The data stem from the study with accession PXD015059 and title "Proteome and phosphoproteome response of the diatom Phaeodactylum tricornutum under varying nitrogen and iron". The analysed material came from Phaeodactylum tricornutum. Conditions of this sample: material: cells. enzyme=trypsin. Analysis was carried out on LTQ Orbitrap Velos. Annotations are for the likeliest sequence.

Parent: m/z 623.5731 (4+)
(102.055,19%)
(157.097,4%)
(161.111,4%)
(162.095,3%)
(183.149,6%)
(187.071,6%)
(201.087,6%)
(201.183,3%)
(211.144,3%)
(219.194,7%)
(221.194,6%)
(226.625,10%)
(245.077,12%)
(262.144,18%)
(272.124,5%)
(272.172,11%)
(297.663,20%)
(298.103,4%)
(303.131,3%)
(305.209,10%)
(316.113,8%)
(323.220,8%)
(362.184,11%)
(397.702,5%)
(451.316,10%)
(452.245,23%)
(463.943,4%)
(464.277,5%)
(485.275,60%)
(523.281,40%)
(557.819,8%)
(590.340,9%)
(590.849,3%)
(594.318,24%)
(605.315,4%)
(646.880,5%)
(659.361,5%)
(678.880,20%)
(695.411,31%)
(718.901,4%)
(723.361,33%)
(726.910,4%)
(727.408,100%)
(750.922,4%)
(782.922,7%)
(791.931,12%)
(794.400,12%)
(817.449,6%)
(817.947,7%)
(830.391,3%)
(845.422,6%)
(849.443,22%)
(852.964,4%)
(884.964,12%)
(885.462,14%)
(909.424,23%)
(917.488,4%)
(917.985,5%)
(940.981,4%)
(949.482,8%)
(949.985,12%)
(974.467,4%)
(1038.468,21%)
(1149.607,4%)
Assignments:
451.316 → y1
557.819 → y6(2+)
678.880 → y8(2+)
727.408 → y9(2+)
485.275 → y9(3+)
791.931 → y10(2+)
849.443 → y11(2+)
884.964 → y12(2+)
949.482 → y13(2+)
452.245 → b1
523.281 → b2
594.318 → b3
723.361 → b4
794.400 → b5
909.424 → b6
1038.468 → b7
646.880 → y8-CH4SO(2+)
695.411 → y9-CH4SO(2+)
718.901 → y9-NH3(2+)
782.922 → y10-H2O(2+)
817.449 → y11-CH4SO(2+)
852.964 → y12-CH4SO(2+)
917.488 → y13-CH4SO(2+)
659.361 → b4-CH4SO
845.422 → b6-CH4SO
974.467 → b7-CH4SO
183.149 → int(PL-CO)
187.071 → int(AD)
201.087 → int(AE)
211.144 → int(PL)
245.077 → int(DE)
272.124 → int(AAE)
298.103 → int(EAD-H2O)
316.113 → int(EAD)
102.055 → E immonium
305.209 → tag ion
817.947 → y11-CH4SO(2+)+i
885.462 → y12(2+)+i
917.985 → y13-CH4SO(2+)+i
949.985 → y13(2+)+i
Proposed peptides: {"[iTRAQ8plex]-M[Oxidation]AAEADEPLEM[Oxidation]NFVRK[iTRAQ8plex]": "almost certain"}
Modified residues: an iTRAQ 8-plex tag on the N-terminus, oxidation on M1, oxidation on M11 and an iTRAQ 8-plex tag on K16 | Formula: C93[13C]14H175N27[15N]2O34S2 | Explained intensity: 80% | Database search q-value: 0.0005 | Species: Phaeodactylum tricornutum | Observed mass: 2490.263 Da | Order not shown by the fragments: L9-E10, M11-R15